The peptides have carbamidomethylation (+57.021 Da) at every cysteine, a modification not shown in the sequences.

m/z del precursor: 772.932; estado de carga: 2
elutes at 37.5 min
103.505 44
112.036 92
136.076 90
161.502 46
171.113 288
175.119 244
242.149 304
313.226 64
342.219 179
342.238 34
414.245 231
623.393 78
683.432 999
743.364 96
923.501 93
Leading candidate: LGAVTYAADIRPAAR (probable, 90%)
Modifications: none | Formula: C68H113N21O20 | Calculated mass: 1543.8471 Da | Matched intensity: 78% | Bonds covered: 5 of 14 | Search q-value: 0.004
Ion assignments:
imm. Y	136.076
b2+	171.113
y1+	175.119
b3+	242.149
y4+	414.245
y6+	683.432
y9-NH3+	923.501

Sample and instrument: The sample: organism: Treponema pedis; material: cell pellet. The digest was prepared with trypsin. Measured on Q Exactive.